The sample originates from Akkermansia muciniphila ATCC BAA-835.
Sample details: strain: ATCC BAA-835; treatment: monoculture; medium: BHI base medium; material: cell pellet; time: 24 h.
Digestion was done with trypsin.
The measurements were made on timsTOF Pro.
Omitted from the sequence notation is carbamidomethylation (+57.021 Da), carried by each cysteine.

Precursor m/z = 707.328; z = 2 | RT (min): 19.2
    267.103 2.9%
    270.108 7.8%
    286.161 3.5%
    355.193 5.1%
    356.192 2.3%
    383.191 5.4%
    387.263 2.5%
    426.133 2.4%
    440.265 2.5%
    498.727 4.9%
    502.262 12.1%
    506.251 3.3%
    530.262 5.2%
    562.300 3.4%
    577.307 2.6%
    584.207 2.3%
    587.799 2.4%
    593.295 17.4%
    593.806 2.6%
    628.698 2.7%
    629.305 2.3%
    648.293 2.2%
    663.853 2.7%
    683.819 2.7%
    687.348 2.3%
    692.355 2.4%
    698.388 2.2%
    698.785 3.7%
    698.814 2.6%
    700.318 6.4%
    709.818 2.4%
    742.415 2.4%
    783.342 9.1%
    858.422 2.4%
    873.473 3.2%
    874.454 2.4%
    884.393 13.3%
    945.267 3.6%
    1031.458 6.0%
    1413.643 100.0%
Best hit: PDGLFTYMQEGR
Conf.: 0.80
Neutral mass: 1412.641 Da
Peaks accounted for:
- 270.108: b3
- 383.191: b4
- 502.262: a5
- 530.262: b5
- 698.814: precursor-NH3 2+
- 783.342: y6
- 884.393: y7
- 1031.458: y8
- 1413.643: precursor